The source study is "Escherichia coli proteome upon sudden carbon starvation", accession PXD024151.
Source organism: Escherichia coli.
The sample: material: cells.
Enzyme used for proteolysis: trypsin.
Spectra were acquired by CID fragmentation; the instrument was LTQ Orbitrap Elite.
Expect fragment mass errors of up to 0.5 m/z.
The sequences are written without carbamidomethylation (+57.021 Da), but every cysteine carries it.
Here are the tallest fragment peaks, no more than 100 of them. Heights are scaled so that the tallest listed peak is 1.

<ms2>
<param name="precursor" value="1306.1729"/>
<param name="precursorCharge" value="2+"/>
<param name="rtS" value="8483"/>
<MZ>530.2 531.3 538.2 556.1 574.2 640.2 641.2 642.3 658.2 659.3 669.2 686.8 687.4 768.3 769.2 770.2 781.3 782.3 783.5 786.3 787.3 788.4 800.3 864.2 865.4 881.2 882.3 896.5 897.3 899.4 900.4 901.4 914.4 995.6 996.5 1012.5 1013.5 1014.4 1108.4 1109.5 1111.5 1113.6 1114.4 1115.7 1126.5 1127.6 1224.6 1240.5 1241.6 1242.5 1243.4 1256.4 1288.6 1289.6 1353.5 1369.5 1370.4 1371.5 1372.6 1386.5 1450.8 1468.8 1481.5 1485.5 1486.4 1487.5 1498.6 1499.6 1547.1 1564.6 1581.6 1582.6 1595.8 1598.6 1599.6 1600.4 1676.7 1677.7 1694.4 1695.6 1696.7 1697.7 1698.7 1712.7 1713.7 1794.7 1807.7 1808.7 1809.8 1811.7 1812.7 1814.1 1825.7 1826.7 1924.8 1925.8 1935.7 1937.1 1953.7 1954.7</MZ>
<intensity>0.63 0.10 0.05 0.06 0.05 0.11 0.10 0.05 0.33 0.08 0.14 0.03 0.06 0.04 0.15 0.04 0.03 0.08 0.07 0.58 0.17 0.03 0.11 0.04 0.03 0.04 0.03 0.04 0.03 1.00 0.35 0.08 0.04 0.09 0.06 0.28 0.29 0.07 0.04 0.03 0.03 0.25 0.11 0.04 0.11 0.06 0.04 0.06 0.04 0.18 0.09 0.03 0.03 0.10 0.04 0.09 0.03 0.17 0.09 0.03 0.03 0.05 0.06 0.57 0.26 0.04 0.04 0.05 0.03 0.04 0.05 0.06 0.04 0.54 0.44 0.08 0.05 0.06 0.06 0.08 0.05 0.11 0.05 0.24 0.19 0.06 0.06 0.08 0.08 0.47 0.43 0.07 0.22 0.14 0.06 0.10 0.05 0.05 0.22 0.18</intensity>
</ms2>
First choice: TEDIDLINVINEETLLQQPEER (prob. 0.90)
Monoisotopic mass: 2610.3025 Da; Cleavages seen: 14 of 21
Fragment assignments: 530.2 y4 | 658.2 y5 | 786.3 y6 | 899.4 y7 | 1012.5 y8 | 1113.6 y9 | 1242.5 y10 | 1371.5 y11 | 1485.5 y12 | 1598.6 y13 | 1697.7 y14 | 1811.7 y15 | 1924.8 y16 | 574.2 b5 | 800.3 b7 | 914.4 b8 | 1013.5 b9 | 1126.5 b10 | 1240.5 b11 | 1369.5 b12 | 1498.6 b13 | 1712.7 b15 | 1825.7 b16 | 1953.7 b17 | 640.2 y5-H2O | 768.3 y6-H2O | 769.2 y6-NH3 | 881.2 y7-H2O | 1224.6 y10-H2O | 1353.5 y11-H2O | 1794.7 y15-NH3 | 556.1 b5-H2O | 669.2 b6-H2O | 782.3 b7-H2O | 896.5 b8-H2O | 1108.4 b10-H2O | 1481.5 b13-NH3 | 1582.6 b14-NH3 | 1695.6 b15-NH3 | 1807.7 b16-H2O | 1808.7 b16-NH3 | 1925.8 a17 | 531.3 y4 iso1 | 770.2 y6-NH3 iso1 | 787.3 y6 iso1 | 900.4 y7 iso1 | 1014.4 b9 iso1 | 1127.6 b10 iso1 | 1241.6 b11 iso1 | 1243.4 y10 iso1 | 1370.4 b12 iso1 | 1372.6 y11 iso1 | 1486.4 y12 iso1 | 1696.7 b15-NH3 iso1 | 1698.7 y14 iso1 | 1713.7 b15 iso1 | 1809.8 b16-NH3 iso1 | 1812.7 y15 iso1 | 1826.7 b16 iso1 | 1954.7 b17 iso1